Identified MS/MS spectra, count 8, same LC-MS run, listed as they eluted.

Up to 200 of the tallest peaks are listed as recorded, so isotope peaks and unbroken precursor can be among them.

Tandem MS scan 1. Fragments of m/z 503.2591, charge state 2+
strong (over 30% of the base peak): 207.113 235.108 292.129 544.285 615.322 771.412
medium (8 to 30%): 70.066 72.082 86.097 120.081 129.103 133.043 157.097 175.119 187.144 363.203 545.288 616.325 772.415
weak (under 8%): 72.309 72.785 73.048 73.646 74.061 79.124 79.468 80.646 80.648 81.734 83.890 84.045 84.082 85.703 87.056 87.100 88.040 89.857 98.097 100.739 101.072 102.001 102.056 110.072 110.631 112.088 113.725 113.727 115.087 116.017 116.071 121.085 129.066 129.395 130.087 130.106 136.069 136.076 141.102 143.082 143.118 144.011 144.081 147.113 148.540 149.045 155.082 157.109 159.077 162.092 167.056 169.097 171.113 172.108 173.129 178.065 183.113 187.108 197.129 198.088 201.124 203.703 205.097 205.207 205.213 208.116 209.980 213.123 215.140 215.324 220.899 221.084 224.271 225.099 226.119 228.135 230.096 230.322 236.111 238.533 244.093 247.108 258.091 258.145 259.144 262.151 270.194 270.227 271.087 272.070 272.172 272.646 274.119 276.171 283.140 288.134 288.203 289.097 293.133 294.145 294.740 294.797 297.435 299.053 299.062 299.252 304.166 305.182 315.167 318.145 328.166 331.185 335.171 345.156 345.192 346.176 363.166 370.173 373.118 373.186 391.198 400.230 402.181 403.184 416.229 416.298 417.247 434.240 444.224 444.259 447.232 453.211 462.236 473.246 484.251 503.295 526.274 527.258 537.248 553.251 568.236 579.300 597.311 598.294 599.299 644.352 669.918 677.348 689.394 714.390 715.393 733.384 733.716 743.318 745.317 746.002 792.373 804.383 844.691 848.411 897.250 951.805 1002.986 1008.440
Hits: {"SFGVAPGQSR": 0.99}
Peak identities:
70.07  imm P
72.08  imm V
84.05  imm Q-NH3
101.07  imm Q
112.09  imm R-NH3
120.08  imm F
121.09  imm F M+1
129.10  internal GV-CO
130.11  internal GV-CO M+1
141.10  internal AP-CO
143.12  internal VA-CO
155.08  internal PG
157.10  internal GV
157.11  y1-H2O
169.10  internal AP
171.11  internal VA
175.12  y1
205.10  internal FG
207.11  a2
208.12  a2 M+1
226.12  internal APG
228.14  internal GVA
235.11  b2
236.11  b2 M+1
262.15  y2
272.65  y5++
274.12  b3-H2O
283.14  internal PGQ
292.13  b3
293.13  b3 M+1
304.17  internal FGV
363.20  a4
370.17  internal PGQS
373.19  b4-H2O
391.20  b4
434.24  a5
444.22  b5-H2O
447.23  y4
462.24  b5
526.27  y5-H2O
527.26  y5-NH3
544.29  y5
545.29  y5 M+1
597.31  y6-H2O
598.29  b7-H2O
599.30  b7-H2O M+1
615.32  y6
616.33  y6 M+1
714.39  y7
715.39  y7 M+1
771.41  y8
772.42  y8 M+1

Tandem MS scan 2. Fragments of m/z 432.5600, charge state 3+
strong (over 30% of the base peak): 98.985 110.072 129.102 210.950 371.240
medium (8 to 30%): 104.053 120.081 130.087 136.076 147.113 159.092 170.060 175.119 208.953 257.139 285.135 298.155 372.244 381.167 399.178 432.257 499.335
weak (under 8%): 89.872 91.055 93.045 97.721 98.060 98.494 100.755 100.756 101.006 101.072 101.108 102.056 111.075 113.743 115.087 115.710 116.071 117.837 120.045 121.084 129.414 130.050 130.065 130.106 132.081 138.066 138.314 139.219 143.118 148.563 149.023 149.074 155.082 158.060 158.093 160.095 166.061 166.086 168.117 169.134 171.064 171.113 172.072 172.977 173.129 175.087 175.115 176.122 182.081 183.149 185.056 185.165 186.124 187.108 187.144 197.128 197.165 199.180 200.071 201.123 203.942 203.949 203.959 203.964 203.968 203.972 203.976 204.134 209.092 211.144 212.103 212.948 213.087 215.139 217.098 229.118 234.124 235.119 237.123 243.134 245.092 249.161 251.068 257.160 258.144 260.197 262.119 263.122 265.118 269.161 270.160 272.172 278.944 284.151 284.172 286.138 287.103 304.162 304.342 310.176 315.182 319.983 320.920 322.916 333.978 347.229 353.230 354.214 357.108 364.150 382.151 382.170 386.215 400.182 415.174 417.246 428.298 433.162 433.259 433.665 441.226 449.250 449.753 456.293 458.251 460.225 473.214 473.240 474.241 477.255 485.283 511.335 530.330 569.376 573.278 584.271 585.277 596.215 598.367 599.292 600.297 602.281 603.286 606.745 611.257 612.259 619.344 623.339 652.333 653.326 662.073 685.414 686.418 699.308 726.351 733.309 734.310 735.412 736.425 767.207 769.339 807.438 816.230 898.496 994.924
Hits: {"HFNPDWKPVR": 0.99}
Peak identities:
101.11  imm K
110.07  imm H
111.08  imm H M+1
120.08  imm F
121.08  imm F M+1
158.09  y1-NH3
159.09  imm W
160.10  imm W M+1
175.12  y1
176.12  y1 M+1
186.12  y3++
257.14  a2
257.16  y2-NH3
258.14  a2 M+1
285.14  b2
286.14  b2 M+1
353.23  y3-H2O
354.21  y3-NH3
371.24  y3
372.24  y3 M+1
381.17  b3-H2O
382.15  b3-NH3
382.17  b3-H2O M+1
399.18  b3
400.18  b3 M+1
449.25  y7++
449.75  y7++ M+1
499.34  y4
611.26  b5
612.26  b5 M+1
685.41  y5
686.42  y5 M+1

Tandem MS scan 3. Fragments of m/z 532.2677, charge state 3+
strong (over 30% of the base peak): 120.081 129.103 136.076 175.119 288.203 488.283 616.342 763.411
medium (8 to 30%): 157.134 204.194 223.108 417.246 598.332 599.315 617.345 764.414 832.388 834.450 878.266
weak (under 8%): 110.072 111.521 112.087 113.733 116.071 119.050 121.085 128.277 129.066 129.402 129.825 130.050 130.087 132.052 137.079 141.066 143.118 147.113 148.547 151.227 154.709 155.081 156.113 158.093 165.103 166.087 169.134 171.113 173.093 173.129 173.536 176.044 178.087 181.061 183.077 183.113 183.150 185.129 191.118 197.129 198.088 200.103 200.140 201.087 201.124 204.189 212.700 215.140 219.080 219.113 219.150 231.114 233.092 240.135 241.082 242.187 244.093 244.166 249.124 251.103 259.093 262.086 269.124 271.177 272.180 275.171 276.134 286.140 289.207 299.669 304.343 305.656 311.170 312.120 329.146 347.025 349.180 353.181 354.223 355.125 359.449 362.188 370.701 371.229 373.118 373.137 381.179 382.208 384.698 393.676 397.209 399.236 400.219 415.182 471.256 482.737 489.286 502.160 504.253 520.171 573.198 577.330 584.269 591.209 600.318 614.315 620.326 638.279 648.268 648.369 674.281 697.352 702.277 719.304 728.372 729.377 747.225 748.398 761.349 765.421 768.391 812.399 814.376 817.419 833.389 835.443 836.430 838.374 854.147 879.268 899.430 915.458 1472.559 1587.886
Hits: {"IKEENM(ox)AFQAEIR": 0.98}
Peak identities:
112.09  imm R-NH3
120.08  imm F
121.09  imm F M+1
158.09  y1-NH3
173.09  internal AE-CO
175.12  y1
183.08  internal AE-H2O
191.12  internal AF-CO
200.10  internal QA
201.09  internal AE
219.08  internal M(ox)A
219.11  internal AF
241.08  internal EE-H2O
242.19  b2
244.09  internal EN
259.09  internal EE
262.09  internal NM(ox)
271.18  y2-NH3
272.18  y2-NH3 M+1
276.13  internal FQ
288.20  y2
289.21  y2 M+1
299.67  y5-H2O++
329.15  internal QAE
355.13  internal EEN-H2O
371.23  b3
373.14  internal EEN
381.18  b6++
382.21  y6++
399.24  y3-H2O
400.22  y3-NH3
417.25  y3
471.26  y4-NH3
482.74  y8-NH3++
488.28  y4
489.29  y4 M+1
520.17  internal EENM(ox)
598.33  y5-H2O
599.32  y5-NH3
600.32  y5-NH3 M+1
614.32  b5
616.34  y5
617.35  y5 M+1
697.35  b6-CH4SO
761.35  b6
763.41  y6
764.41  y6 M+1
765.42  y6 M+2
768.39  b7-CH4SO
814.38  b7-H2O
817.42  y7-NH3
832.39  b7
833.39  b7 M+1
834.45  y7
915.46  b8-CH4SO

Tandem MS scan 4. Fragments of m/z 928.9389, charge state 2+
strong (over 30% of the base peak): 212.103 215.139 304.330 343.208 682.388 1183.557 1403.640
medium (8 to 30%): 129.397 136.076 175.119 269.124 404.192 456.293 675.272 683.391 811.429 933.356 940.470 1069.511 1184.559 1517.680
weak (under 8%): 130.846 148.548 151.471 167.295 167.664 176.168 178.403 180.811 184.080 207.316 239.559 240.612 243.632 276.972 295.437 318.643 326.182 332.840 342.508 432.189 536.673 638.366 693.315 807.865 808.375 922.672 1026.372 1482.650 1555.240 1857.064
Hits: {"EIPNGYNEEEPEIPAR": 0.99}
Peak identities:
136.08  imm Y
175.12  y1
212.10  internal PN
215.14  a2
269.12  internal PNG
326.18  y3-NH3
343.21  y3
432.19  internal PNGY
456.29  y4
675.27  internal PNGYNE
682.39  y6
683.39  y6 M+1
693.32  y12-H2O++
807.87  y14++
811.43  y7
940.47  y8
1069.51  y9
1183.56  y10
1184.56  y10 M+1
1403.64  y12
1517.68  y13

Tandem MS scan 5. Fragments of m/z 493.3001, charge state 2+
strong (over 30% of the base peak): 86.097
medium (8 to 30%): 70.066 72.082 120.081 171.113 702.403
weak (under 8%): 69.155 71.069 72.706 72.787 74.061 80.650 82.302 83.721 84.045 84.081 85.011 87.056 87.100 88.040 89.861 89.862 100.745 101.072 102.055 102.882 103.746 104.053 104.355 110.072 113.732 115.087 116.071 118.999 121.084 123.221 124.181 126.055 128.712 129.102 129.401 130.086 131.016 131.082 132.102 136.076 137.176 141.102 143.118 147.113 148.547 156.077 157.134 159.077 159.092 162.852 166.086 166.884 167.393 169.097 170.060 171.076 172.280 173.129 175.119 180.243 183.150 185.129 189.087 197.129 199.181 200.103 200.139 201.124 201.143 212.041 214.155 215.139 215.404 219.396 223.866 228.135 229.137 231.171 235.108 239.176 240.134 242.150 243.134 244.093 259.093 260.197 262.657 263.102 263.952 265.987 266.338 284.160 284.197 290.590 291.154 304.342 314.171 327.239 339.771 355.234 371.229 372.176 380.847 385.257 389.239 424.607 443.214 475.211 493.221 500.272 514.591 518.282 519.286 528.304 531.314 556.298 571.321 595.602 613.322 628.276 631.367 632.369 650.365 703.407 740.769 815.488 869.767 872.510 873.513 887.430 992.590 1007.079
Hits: {"LGLAIEEIK": 0.99}
Peak identities:
84.05  imm E-H2O
84.08  imm K-NH3
86.10  imm L/I
87.10  imm L/I M+1
102.06  imm E
129.10  y1-H2O
130.09  y1-NH3
143.12  a2
147.11  y1
157.13  internal LA-CO
171.11  b2
185.13  internal LA
215.14  internal IE-CO
242.15  internal GLA
243.13  internal IE
259.09  internal EE
260.20  y2
284.20  b3
314.17  internal AIE
327.24  a4
355.23  b4
371.23  y3-H2O
372.18  internal IEE
389.24  y3
443.21  internal AIEE
500.27  y4-H2O
518.28  y4
519.29  y4 M+1
631.37  y5
632.37  y5 M+1
702.40  y6
703.41  y6 M+1
815.49  y7
872.51  y8
873.51  y8 M+1

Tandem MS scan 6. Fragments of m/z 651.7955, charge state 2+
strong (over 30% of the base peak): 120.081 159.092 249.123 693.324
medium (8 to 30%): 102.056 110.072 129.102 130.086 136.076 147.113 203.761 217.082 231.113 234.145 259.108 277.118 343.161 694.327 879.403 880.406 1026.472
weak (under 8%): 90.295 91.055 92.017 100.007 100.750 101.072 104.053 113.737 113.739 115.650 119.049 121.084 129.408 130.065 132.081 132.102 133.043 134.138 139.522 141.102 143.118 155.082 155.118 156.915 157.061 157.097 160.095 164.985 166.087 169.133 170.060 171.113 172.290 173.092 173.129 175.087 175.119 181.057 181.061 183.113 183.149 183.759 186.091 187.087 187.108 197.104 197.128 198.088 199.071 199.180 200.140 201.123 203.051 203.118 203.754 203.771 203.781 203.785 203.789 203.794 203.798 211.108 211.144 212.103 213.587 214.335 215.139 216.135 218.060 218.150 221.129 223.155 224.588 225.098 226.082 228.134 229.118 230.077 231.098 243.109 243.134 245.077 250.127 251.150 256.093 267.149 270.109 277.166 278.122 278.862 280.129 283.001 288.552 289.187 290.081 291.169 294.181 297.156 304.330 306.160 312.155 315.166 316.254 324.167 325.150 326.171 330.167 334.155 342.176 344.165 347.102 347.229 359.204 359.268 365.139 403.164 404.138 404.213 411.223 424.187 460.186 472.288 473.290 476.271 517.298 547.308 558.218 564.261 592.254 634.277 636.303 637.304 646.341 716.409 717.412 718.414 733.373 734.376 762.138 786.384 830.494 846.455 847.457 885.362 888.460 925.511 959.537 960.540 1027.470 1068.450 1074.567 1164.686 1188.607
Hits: {"EFFWGC(cam)ELSK": 0.99}
Peak identities:
102.06  a1
120.08  imm F
121.08  imm F M+1
129.10  y1-H2O
130.09  y1-NH3
133.04  imm C(cam)
147.11  y1
159.09  imm W
160.10  imm W M+1
173.13  internal LS-CO
183.11  internal LS-H2O
201.12  internal LS
215.14  internal EL-CO
216.14  y2-H2O
218.06  internal GC(cam)
234.15  y2
243.13  internal EL
249.12  a2
250.13  a2 M+1
259.11  b2-H2O
277.12  b2
278.12  b2 M+1
290.08  internal C(cam)E
306.16  internal FW-CO
312.16  internal ELS-H2O
330.17  internal ELS
334.16  internal FW
347.10  internal GC(cam)E
347.23  y3
403.16  internal C(cam)EL
404.14  internal WGC(cam)
424.19  b3
460.19  internal GC(cam)EL
476.27  y4
592.25  b4-H2O
636.30  y5
637.30  y5 M+1
693.32  y6
694.33  y6 M+1
879.40  y7
880.41  y7 M+1
1026.47  y8
1027.47  y8 M+1
Another precursor seems to contribute: INDLLSELDAAK [z=2] - y2 218.15, b2 228.13, y3 289.19, b3 343.16, y4 404.21, y5 517.30, y6 646.34, y7 733.37, y8 846.46, y9 959.54, y10 1074.57, y11 1188.61

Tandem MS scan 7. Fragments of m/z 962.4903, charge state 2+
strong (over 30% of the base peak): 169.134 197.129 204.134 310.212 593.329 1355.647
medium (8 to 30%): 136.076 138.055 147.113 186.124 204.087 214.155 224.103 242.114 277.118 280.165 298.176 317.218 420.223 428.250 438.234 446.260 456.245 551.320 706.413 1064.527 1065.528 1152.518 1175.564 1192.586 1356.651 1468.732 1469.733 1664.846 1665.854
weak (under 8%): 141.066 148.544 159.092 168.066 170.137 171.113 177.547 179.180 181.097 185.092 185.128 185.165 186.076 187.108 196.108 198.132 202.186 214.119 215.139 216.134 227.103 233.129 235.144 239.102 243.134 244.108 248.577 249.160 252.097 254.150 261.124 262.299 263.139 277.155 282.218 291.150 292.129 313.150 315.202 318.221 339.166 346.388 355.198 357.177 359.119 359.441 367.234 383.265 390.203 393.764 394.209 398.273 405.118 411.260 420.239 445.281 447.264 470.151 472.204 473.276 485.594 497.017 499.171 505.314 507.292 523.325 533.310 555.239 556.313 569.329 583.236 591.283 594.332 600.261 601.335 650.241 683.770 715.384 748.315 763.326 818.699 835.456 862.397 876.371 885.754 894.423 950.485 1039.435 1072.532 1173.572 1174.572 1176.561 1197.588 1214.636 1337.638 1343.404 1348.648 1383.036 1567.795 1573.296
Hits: {"GTTPVIYQNDEIFEIGK": 0.99}
Peak identities:
136.08  imm Y
141.07  b2-H2O
147.11  y1
169.13  internal PV-CO
170.14  internal PV-CO M+1
171.11  internal IG
186.12  y2-H2O
187.11  y2-NH3
197.13  internal PV
198.13  internal PV M+1
204.13  y2
215.14  internal EI-CO
242.11  b3-H2O
243.13  internal EI
249.16  internal IY-CO
277.12  internal FE
277.16  internal IY
280.17  internal TPV-H2O
292.13  internal YQ
298.18  internal TPV
310.21  internal PVI
317.22  y3
318.22  y3 M+1
339.17  b4-H2O
357.18  b4
359.12  internal NDE
390.20  internal EIF
411.26  internal TPVI
428.25  y4-H2O
438.23  b5-H2O
446.26  y4
447.26  y4 M+1
456.25  b5
472.20  internal NDEI
473.28  internal PVIY
551.32  b6-H2O
569.33  b6
593.33  y5
594.33  y5 M+1
601.34  internal PVIYQ
706.41  y6
835.46  y7
950.49  y8
1064.53  y9
1065.53  y9 M+1
1174.57  y10-H2O
1175.56  y10-NH3
1176.56  y10-NH3 M+1
1192.59  y10
1337.64  y11-H2O
1355.65  y11
1356.65  y11 M+1
1468.73  y12
1469.73  y12 M+1
1567.80  y13
1664.85  y14
1665.85  y14 M+1

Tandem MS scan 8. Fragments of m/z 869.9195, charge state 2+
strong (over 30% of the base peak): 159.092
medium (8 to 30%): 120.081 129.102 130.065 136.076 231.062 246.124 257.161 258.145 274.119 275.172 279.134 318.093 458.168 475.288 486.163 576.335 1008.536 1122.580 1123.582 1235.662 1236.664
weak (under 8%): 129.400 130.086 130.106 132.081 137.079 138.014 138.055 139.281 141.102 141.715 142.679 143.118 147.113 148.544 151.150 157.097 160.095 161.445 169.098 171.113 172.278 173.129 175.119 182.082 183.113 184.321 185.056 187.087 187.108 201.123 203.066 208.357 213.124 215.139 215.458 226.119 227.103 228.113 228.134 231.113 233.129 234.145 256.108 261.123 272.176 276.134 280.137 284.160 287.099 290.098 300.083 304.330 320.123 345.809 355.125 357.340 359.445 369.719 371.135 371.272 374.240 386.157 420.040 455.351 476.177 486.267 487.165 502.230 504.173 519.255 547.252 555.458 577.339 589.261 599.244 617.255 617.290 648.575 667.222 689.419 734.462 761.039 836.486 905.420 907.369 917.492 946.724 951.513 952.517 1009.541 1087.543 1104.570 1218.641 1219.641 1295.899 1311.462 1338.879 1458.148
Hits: {"DDSWLNGDFITTVQK": 0.99}
Peak identities:
120.08  imm F
129.10  y1-H2O
130.09  y1-NH3
147.11  y1
159.09  imm W
160.10  imm W M+1
173.13  internal TV-CO
183.11  internal TV-H2O
201.12  internal TV
203.07  a2
215.14  internal IT
228.13  internal LN
231.06  b2
246.12  internal SW-CO
256.11  internal SW-H2O
257.16  y2-H2O
258.15  y2-NH3
274.12  internal SW
275.17  y2
287.10  internal NGD
290.10  a3
300.08  b3-H2O
318.09  b3
320.12  internal GDF
374.24  y3
475.29  y4
476.18  a4
486.16  b4-H2O
487.17  b4-H2O M+1
502.23  internal DSWL
504.17  b4
576.34  y5
577.34  y5 M+1
589.26  a5
599.24  b5-H2O
617.26  b5
689.42  y6
836.49  y7
951.51  y8
952.52  y8 M+1
1008.54  y9
1009.54  y9 M+1
1104.57  y10-H2O
1122.58  y10
1123.58  y10 M+1
1218.64  y11-NH3
1219.64  y11-NH3 M+1
1235.66  y11
1236.66  y11 M+1

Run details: The enzyme used for digestion was trypsin. MS/MS acquired on Q Exactive.